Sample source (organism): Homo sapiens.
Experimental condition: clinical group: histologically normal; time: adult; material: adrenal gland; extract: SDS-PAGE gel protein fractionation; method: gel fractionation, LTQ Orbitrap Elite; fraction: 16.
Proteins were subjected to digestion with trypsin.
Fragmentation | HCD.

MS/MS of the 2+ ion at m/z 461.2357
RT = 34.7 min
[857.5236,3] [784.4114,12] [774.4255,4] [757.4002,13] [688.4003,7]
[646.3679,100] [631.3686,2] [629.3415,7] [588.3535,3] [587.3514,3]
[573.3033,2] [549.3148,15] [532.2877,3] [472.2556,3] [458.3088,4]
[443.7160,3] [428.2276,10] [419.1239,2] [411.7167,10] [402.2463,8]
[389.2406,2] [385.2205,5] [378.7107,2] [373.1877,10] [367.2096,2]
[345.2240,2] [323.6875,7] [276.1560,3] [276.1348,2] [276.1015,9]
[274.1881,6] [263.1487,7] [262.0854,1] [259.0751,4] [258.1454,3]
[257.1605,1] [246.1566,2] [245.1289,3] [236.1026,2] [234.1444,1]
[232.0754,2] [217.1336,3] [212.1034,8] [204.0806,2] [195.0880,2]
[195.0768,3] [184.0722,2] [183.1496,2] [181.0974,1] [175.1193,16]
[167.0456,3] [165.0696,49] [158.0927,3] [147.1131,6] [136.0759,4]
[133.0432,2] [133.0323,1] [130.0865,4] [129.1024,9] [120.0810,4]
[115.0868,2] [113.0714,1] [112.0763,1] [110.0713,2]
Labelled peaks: 175.1193 y1 +R; 274.1881 y2 +V; 402.2463 y3 +Q; 549.3148 y4 +F; 646.3679 y5 +P; 323.6875 y5++; 774.4255 y6 +Q; 276.1015 b2 +M(ox)Q; 158.0927 y1-NH3; 257.1605 y2-NH3; 385.2205 y3-NH3; 532.2877 y4-NH3; 629.3415 y5-NH3; 757.4002 y6-NH3; 212.1034 b2-CH4SO; 259.0751 b2-NH3; 217.1336 int. PF-CO; 245.1289 int. PF; 276.1348 int. FQ; 373.1877 int. QPF; 472.2556 int. PFQV; 120.0810 F immonium
Possible identities:
1. M(ox)QPFQVR [very strong, 99%]
Formula: C40H64N12O11S | Precursor mass error: +3.3 ppm | Measured neutral mass: 920.457 Da | Residues the ladder does not order: none